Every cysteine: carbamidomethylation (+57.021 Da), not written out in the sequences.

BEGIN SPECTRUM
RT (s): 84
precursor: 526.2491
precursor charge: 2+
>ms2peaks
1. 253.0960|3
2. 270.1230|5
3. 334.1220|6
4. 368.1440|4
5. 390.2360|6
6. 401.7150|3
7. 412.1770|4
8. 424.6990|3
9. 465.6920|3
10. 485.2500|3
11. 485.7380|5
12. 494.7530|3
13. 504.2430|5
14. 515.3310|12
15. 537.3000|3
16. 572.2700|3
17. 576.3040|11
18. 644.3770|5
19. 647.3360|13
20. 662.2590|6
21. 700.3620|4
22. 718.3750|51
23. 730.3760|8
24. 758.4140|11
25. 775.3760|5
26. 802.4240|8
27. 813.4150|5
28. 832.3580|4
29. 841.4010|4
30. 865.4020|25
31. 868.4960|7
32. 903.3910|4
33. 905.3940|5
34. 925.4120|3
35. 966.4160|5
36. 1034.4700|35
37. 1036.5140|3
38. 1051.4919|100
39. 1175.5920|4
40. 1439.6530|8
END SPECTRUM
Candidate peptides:
- WM(ox)AAADKDK (very strong, 99%)
Theoretical neutral mass: 1050.4804 Da
Bond coverage: 6 of 8
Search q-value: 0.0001
Measured neutral mass: 1050.484 Da
Stretches of unproven order: A5-D6, K7-D8
Peak assignments: 1051.49 precursor, 718.38 y7, 865.40 y8, 647.34 y6, 576.30 y5, 334.12 b2, 390.24 y3, 662.26 b6, 270.12 b2-CH4SO, 905.39 b8, 700.36 y7-H2O, 424.70 y8-NH3²⁺

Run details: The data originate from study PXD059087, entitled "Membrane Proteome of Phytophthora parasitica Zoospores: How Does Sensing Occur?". Taxonomy: Phytophthora nicotianae. Conditions of this sample: material: zoospore flagella membrane fraction; time: zoospore stage; medium: V8 liquid medium, then 2% water agar for 7 days, zoospores released in water; extract: membrane-enriched (Mem-PER), SDS-PAGE gel band in-gel tryptic digest. The digestion used trypsin. Data were collected on timsTOF Pro.